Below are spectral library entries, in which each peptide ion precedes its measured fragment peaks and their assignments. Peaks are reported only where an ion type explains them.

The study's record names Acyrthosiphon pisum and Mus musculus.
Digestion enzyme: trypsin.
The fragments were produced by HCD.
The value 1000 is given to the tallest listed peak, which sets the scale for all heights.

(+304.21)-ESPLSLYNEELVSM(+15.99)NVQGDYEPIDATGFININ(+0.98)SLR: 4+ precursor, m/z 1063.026
{120.081, 378} (immonium F)
{136.076, 1000} (immonium Y)
{175.119, 449} (y1)
{183.149, 447} (int PL-CO)
{187.108, 111} (int VS)
{211.144, 154} (int PL)
{227.103, 112} (int EP)
{235.075, 121} (int SM(+15.99))
{244.093, 181} (int NE)
{305.215, 131} (cleaved tag)
{326.171, 396} (int PID)
{349.118, 158} (int SM(+15.99)N)
{373.136, 114} (int NEE)
{375.235, 809} (y3)
{397.208, 123} (int PIDA)
{434.258, 234} (b1)
{448.186, 204} (int VSM(+15.99)N)
{490.262, 527} (y4)
{521.290, 311} (b2)
{603.346, 145} (y5)
{717.390, 344} (y6)
{731.426, 520} (b4)
{800.447, 312} (b5-H2O)
{818.458, 521} (b5)
{830.475, 261} (y7)
{913.533, 202} (b6-H2O)
{931.543, 716} (b6)
{977.545, 122} (y8)
{978.549, 138} (y8 13C)
{1034.566, 441} (y9)
{1094.606, 418} (b7)
{1135.615, 266} (y10)
{1136.616, 338} (y10 13C)
{1206.651, 209} (y11)
{1207.654, 239} (y11 13C)
{1321.679, 359} (y12)
{1337.697, 110} (b9)
{1338.699, 126} (b9 13C)
{1466.742, 214} (b10)
{1531.814, 290} (y14)
{1532.816, 454} (y14 13C)
{1579.832, 141} (b11)
{1580.826, 192} (b11 13C)
{1678.886, 152} (b12)
{1679.895, 194} (b12 13C)
Estimated confidence: 98%

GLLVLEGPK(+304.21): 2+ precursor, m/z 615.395
{143.118, 164} (a2)
{171.113, 233} (b2)
{284.197, 814} (b3)
{300.156, 104} (int LEG)
{305.215, 119} (cleaved tag)
{355.271, 106} (a4)
{383.266, 159} (b4)
{451.320, 432} (y1)
{548.373, 634} (y2)
{605.395, 1000} (y3)
{734.437, 495} (y4)
{847.521, 437} (y5)
{946.590, 79} (y6)
Estimated confidence: 99%